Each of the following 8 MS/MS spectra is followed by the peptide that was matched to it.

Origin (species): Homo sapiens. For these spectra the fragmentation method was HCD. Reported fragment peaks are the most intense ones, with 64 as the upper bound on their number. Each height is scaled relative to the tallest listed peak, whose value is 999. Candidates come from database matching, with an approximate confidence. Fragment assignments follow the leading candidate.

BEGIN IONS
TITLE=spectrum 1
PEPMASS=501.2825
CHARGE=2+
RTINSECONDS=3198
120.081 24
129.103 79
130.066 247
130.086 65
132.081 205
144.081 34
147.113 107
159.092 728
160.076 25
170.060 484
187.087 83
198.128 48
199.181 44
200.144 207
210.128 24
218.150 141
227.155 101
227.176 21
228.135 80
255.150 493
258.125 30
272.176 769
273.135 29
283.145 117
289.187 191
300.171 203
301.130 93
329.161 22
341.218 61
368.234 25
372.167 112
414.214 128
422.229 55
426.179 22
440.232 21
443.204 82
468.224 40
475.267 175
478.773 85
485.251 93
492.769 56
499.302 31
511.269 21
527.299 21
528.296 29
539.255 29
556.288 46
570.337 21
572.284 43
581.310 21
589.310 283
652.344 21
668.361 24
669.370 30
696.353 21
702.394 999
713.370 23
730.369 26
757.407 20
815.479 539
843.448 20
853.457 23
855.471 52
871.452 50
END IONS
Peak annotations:
mz,ion
147.113,y1
218.150,y2
289.187,y3
475.267,y4
589.310,y5
702.394,y6
815.479,y7
300.171,b2
527.299,b4
129.103,y1-H2O
130.086,y1-NH3
572.284,y5-NH3
696.353,b5-NH3
272.176,a2
499.302,a4
492.769,parent-NH3++
199.181,internal-LI-CO
227.176,internal-LI
228.135,internal-IN
258.125,internal-WA
273.135,internal-NW-CO
301.130,internal-NW
329.161,internal-WAA
341.218,internal-LIN
372.167,internal-NWA
414.214,internal-INW
443.204,internal-NWAA
485.251,internal-INWA
159.092,immonium W
Putative peptide: WLINWAAK (0.99)

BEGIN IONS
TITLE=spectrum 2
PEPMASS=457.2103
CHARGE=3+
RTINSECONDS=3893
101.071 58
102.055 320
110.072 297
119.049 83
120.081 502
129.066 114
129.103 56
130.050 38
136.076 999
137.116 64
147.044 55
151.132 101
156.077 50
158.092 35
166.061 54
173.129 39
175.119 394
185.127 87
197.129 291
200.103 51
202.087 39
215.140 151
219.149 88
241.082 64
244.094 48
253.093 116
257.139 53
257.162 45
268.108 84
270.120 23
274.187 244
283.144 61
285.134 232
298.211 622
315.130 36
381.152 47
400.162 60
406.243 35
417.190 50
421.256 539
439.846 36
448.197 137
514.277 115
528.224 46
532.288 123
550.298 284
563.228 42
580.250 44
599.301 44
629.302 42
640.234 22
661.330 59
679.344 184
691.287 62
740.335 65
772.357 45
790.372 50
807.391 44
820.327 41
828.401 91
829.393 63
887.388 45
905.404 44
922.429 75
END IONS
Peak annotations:
mz,ion
175.119,y1
274.187,y2
421.256,y3
550.298,y4
679.344,y5
807.391,y6
922.429,y7
448.197,b3
563.228,b4
691.287,b5
820.327,b6
158.092,y1-NH3
257.162,y2-NH3
532.288,y4-H2O
661.330,y5-H2O
790.372,y6-NH3
905.404,y7-NH3
283.144,a2
244.094,internal-N(deam)Q
253.093,internal-HN(deam)
257.139,internal-FH-CO
285.134,internal-FH
381.152,internal-HN(deam)Q
400.162,internal-FHN(deam)
101.071,immonium Q
102.055,immonium E
110.072,immonium H
120.081,immonium F
136.076,immonium Y
Putative peptide: YFHN(deam)QEEFVR (0.95)

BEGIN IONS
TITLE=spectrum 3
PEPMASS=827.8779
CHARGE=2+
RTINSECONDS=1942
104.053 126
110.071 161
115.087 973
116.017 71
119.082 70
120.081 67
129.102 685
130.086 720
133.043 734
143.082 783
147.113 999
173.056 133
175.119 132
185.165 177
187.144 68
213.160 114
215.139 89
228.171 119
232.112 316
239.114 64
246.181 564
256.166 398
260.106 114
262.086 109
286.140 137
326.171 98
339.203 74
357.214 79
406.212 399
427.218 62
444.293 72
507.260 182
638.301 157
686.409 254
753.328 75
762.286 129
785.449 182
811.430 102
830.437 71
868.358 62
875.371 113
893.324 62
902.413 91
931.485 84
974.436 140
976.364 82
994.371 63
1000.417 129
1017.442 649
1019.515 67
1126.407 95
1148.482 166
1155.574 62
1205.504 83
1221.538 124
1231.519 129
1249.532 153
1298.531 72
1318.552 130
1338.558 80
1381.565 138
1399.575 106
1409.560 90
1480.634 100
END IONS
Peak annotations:
mz,ion
147.113,y1
246.181,y2
406.212,y3
507.260,y4
638.301,y5
753.328,y6
868.358,y7
1298.531,y10
1399.575,y11
143.082,b1
256.166,b2
357.214,b3
902.413,b7
1017.442,b8
1148.482,b9
1249.532,b10
1409.560,b11
129.102,y1-H2O
130.086,y1-NH3
1381.565,y11-H2O
339.203,b3-H2O
1000.417,b8-NH3
1231.519,b10-H2O
115.087,a1
228.171,a2
1221.538,a10
187.144,internal-LT-CO
215.139,internal-LT
232.112,internal-C(cam)V-CO
260.106,internal-C(cam)V
262.086,internal-TC(cam)
104.053,immonium M
133.043,immonium C(cam)
Putative peptide: (carb)-VLTNC(cam)RDDMTC(cam)VK (0.99)

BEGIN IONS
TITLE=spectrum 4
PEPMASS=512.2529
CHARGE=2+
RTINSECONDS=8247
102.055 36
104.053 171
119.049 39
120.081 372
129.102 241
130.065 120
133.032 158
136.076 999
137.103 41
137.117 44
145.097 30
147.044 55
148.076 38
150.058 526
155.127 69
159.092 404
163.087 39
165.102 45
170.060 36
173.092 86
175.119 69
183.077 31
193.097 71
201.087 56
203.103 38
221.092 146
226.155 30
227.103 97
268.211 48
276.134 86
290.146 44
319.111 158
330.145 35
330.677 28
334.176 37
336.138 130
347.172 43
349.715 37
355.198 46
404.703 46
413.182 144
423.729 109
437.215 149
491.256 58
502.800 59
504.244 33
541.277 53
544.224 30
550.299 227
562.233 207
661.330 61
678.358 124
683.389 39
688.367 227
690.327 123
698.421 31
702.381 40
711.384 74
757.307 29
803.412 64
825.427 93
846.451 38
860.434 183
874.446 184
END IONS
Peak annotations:
mz,ion
150.058,y1
336.138,y2
562.233,y4
690.327,y5
803.412,y6
860.434,y7
221.092,b2
334.176,b3
688.367,b6
874.446,b7
544.224,y4-H2O
193.097,a2
846.451,a7
226.155,internal-KP
227.103,internal-PE
355.198,internal-KPE
413.182,internal-PEW
541.277,internal-KPEW
102.055,immonium E
104.053,immonium M
136.076,immonium Y
159.092,immonium W
Putative peptide: YGIKPEWM (0.99)

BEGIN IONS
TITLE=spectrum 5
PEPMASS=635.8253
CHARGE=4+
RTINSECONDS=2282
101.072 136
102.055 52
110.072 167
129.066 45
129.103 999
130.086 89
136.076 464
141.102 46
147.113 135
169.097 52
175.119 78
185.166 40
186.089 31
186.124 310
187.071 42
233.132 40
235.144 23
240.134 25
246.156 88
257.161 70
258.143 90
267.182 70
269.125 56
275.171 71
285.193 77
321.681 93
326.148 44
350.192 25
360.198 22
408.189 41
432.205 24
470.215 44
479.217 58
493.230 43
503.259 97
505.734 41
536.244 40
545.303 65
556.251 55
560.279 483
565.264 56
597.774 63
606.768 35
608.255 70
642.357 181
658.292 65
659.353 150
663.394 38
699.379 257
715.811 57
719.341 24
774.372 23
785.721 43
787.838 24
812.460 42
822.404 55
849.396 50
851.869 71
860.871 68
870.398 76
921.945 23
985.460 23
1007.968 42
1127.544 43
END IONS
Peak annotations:
mz,ion
147.113,y1
275.171,y2
545.303,y5
642.357,y6
321.681,y6++
699.379,y7
350.192,y7++
812.460,y8
1007.968,y18++
785.721,y21+++
186.124,b2
285.193,b3
663.394,b6
129.103,y1-H2O
130.086,y1-NH3
257.161,y2-H2O
258.143,y2-NH3
849.396,y16-NH3++
169.097,b2-NH3
267.182,b3-H2O
269.125,internal-PGN
326.148,internal-GPGN
101.072,immonium Q
102.055,immonium E
110.072,immonium H
136.076,immonium Y
Putative peptide: GKVLQHYQESDKGEELGPGNVQK (0.90)

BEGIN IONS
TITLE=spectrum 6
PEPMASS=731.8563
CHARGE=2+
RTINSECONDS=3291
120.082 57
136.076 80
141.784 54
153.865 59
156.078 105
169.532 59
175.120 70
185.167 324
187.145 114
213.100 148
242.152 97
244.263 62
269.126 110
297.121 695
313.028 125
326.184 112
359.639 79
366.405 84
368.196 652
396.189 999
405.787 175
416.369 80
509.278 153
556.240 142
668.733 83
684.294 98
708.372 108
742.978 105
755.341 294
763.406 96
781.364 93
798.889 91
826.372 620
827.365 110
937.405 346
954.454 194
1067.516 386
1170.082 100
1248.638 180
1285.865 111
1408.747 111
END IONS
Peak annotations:
mz,ion
156.078,y1
213.100,y2
326.184,y3
556.240,y5
684.294,y6
755.341,y7
826.372,y8
1067.516,y10
297.121,b3
396.189,b4
509.278,b5
708.372,b7
937.405,y9-NH3
269.126,a3
368.196,a4
242.152,internal-LQ
Putative peptide: (pyro)-QNAVLQAAQDDLGH (0.99)

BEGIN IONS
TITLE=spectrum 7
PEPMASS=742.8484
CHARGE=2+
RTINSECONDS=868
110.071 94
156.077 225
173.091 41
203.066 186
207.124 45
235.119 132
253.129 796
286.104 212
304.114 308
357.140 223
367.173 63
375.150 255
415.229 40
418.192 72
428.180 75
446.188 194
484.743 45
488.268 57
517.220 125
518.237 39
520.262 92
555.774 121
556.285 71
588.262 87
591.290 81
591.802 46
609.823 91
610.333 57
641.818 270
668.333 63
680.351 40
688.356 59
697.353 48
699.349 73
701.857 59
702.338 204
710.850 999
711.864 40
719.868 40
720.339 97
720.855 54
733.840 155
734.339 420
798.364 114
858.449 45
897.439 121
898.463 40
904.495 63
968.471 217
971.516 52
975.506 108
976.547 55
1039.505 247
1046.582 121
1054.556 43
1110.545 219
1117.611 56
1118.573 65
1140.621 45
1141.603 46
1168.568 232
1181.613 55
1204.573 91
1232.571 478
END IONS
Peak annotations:
mz,ion
156.077,y1
253.129,y2
367.173,y3
798.364,y6
897.439,y7
968.471,y8
484.743,y8++
1039.505,y9
520.262,y9++
1110.545,y10
555.774,y10++
591.290,y11++
641.818,y12++
203.066,b2
304.114,b3
375.150,b4
446.188,b5
517.220,b6
588.262,b7
1232.571,b12
235.119,y2-H2O
975.506,y9-CH4SO
609.823,y12-CH4SO++
286.104,b3-H2O
357.140,b4-H2O
428.180,b5-H2O
1168.568,b12-CH4SO
418.192,a5
1204.573,a12
710.850,parent-CH4SO++
733.840,parent-H2O++
734.339,parent-NH3++
173.091,internal-TA
110.071,immonium H
Putative peptide: SDTAAAAVRQM(ox)NPH (0.99)

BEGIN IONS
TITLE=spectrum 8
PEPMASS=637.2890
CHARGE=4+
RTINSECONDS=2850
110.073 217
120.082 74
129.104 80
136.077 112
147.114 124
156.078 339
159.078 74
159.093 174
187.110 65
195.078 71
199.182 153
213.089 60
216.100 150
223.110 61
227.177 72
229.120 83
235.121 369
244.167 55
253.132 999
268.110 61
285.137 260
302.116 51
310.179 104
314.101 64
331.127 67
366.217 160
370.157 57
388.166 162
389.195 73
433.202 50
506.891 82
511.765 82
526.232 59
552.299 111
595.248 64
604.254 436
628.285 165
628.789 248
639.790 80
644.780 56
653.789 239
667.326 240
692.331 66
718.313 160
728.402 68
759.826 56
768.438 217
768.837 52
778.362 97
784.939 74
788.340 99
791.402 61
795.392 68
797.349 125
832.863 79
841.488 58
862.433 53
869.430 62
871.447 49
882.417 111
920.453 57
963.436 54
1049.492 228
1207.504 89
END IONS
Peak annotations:
mz,ion
156.078,y1
253.132,y2
366.217,y3
552.299,y4
667.326,y5
795.392,y6
882.417,y7
285.137,b2
963.436,b7
1207.504,b9
604.254,b9++
653.789,b10++
718.313,b11++
768.837,b12++
797.349,b13++
832.863,b14++
235.121,y2-H2O
778.362,y6-NH3
389.195,y6-H2O++
433.202,y7-NH3++
595.248,b9-H2O++
644.780,b10-H2O++
759.826,b12-H2O++
788.340,b13-H2O++
159.078,internal-TG
216.100,internal-SQ
229.120,internal-VE
302.116,internal-DW
331.127,internal-SQD
110.073,immonium H
120.082,immonium F
136.077,immonium Y
159.093,immonium W
Putative peptide: FHKYEEEEDVETGASQDWLPH (0.99)